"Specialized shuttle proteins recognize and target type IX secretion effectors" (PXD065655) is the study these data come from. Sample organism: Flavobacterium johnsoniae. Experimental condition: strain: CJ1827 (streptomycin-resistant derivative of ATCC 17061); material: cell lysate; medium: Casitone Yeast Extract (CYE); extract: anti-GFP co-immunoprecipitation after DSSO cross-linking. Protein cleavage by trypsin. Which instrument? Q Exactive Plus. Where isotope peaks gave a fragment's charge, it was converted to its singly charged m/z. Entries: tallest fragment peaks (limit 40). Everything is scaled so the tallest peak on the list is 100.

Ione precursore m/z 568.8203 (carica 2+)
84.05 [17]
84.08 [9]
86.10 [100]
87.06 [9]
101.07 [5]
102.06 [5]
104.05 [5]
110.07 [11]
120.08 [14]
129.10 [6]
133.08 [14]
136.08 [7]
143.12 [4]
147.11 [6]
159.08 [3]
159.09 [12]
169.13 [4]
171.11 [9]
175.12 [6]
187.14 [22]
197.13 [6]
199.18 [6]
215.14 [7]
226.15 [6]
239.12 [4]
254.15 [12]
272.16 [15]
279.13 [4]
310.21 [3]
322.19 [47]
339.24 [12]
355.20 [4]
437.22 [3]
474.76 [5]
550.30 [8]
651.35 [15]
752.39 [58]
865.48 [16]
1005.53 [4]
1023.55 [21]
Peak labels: y1 (175.12) | y2 (322.19) | y3 (437.22) | y4 (550.30) | y5 (651.35) | y6 (752.39) | y7 (865.48) | y9 (1023.55) | b2 (171.11) | b3 (272.16) | y8-H2O(2+) (474.76) | y9-H2O (1005.53) | b3-H2O (254.15) | a2 (143.12) | GT internal (159.08) | TI-CO internal (187.14) | TI-H2O internal (197.13) | TI internal (215.14) | imm L/I (86.10) | imm F (120.08)
Likeliest peptide: IGTITTIDFR (0.60); alternatively IGTITTLDFR (0.40)
These differ only by I and L, which have the same mass.